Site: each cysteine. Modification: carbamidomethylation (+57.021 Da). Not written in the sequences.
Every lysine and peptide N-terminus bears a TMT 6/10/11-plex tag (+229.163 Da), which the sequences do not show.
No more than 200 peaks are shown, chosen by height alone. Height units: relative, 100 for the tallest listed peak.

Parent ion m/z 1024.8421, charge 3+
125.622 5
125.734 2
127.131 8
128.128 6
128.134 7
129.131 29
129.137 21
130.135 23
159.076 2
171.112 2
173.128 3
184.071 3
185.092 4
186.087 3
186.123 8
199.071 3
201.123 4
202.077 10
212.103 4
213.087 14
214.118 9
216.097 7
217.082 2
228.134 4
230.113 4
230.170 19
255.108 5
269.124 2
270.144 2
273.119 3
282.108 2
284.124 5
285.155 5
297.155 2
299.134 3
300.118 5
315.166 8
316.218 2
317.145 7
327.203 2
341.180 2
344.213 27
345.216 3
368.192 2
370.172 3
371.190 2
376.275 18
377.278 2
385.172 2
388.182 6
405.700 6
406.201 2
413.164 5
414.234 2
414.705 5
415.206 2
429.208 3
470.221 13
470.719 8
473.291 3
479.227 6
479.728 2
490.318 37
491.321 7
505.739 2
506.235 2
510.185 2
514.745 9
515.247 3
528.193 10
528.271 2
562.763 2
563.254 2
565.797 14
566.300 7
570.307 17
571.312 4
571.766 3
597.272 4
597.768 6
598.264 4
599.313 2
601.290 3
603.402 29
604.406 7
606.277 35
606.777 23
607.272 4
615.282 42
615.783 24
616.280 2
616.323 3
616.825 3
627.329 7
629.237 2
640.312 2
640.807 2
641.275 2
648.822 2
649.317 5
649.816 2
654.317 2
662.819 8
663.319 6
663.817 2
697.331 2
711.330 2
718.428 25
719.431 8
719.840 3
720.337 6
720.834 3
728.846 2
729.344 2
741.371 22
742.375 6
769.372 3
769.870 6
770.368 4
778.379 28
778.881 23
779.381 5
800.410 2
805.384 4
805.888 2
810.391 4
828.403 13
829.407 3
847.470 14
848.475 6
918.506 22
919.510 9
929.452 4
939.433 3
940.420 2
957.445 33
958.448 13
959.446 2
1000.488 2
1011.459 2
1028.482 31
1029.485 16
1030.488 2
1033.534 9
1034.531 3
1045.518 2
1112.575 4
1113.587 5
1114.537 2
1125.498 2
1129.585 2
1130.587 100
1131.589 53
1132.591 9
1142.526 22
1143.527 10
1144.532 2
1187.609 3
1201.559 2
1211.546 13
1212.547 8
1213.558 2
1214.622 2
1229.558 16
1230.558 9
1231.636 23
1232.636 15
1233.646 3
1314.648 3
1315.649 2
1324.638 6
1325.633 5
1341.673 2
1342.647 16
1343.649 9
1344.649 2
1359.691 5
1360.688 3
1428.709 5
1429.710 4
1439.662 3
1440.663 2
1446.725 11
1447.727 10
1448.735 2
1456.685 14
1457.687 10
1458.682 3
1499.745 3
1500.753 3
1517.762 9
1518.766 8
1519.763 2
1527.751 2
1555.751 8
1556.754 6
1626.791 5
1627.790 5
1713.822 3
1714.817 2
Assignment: NPEGNSEANSLNVASQTPDAEDINK
Posterior probability: 99%
Could also be: none
Bond coverage: 23 of 24
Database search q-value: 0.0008
From protein: Cell surface protein SprA (sprA, A0A411DU86)
Protein positions: 1088-1112
Order not shown by the fragments: P2-E3
Peak assignments: reporter (127.131), reporter (128.128), reporter (128.134), reporter (129.131), reporter (129.137), reporter (130.135), int. AS (159.076), int. VA (171.112), int. SL-CO (173.128), int. PD-CO (185.092), int. AN (186.087), int. NV-CO (186.123), int. SE-H2O (199.071), int. SL (201.123), int. QT-H2O (212.103), int. PD (213.087), int. NV (214.118), int. SQ (216.097), int. SE (217.082), int. LN (228.134), int. QT (230.113), intact tag (230.170), int. ANS-H2O (255.108), int. ANS (273.119), int. PEG (284.124), int. NVA (285.155), int. NSL-H2O (297.155), int. SQT-H2O (299.134), int. NSL (315.166), a1 (316.218), int. SQT (317.145), int. LNV (327.203), b1 (344.213), b1 isotope (345.216), y1 (376.275), y1 isotope (377.278), int. TPDA (385.172), int. ASQT (388.182), int. PDAE (413.164), int. SLNV (414.234), int. NSLN (429.208), y2-NH3 (473.291), y2 (490.318), y2 isotope (491.321), int. PDAED (528.193), y8++ (565.797), y8++ isotope (566.300), b3 (570.307), b3 isotope (571.312), y3 (603.402), y3 isotope (604.406), y9++ (616.323), y9++ isotope (616.825), b4 (627.329), int. PDAEDI (641.275), y4 (718.428), y4 isotope (719.431), b5 (741.371), b5 isotope (742.375), y13-NH3++ (800.410), b6-H2O (810.391), b6 (828.403), b6 isotope (829.407), y5 (847.470), y5 isotope (848.475), y6 (918.506), y6 isotope (919.510), a7 (929.452), b7-H2O (939.433), b7-NH3 (940.420), b7 (957.445), b7 isotope (958.448), b7 2nd isotope (959.446), a8 (1000.488), b8-NH3 (1011.459), b8 (1028.482), b8 isotope (1029.485), b8 2nd isotope (1030.488), y7 (1033.534), y7 isotope (1034.531), y8-H2O (1112.575), y8-H2O isotope (1113.587), y19-NH3++ (1114.537), b9-NH3 (1125.498), y8 (1130.587), y8 isotope (1131.589), y8 2nd isotope (1132.591), b9 (1142.526), b9 isotope (1143.527), b9 2nd isotope (1144.532), a10 (1201.559), b10-H2O (1211.546), b10-H2O isotope (1212.547), b10-H2O 2nd isotope (1213.558), b10 (1229.558), b10 isotope (1230.558), y9 (1231.636), y9 isotope (1232.636), y9 2nd isotope (1233.646), a11 (1314.648), a11 isotope (1315.649), b11-H2O (1324.638), b11-H2O isotope (1325.633), y10-H2O (1341.673), b11 (1342.647), b11 isotope (1343.649), b11 2nd isotope (1344.649), y10 (1359.691), y10 isotope (1360.688), y11-H2O (1428.709), y11-H2O isotope (1429.710), b12-NH3 (1439.662), b12-NH3 isotope (1440.663), y11 (1446.725), y11 isotope (1447.727), y11 2nd isotope (1448.735), b12 (1456.685), b12 isotope (1457.687), b12 2nd isotope (1458.682), y12-H2O (1499.745), y12-H2O isotope (1500.753), y12 (1517.762), y12 isotope (1518.766), y12 2nd isotope (1519.763), a13 (1527.751), b13 (1555.751), b13 isotope (1556.754), b14 (1626.791), b14 isotope (1627.790), b15 (1713.822), b15 isotope (1714.817)

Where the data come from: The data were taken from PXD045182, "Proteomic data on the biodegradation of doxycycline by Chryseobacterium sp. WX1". The sample was sourced from Chryseobacterium sp. P567. Recorded for this sample: strain: WX1; material: cells; time: 24 h; medium: doxycycline degradation medium. Proteolysis was carried out with trypsin. Fragment spectra were generated by HCD and measured on Orbitrap Exploris 480.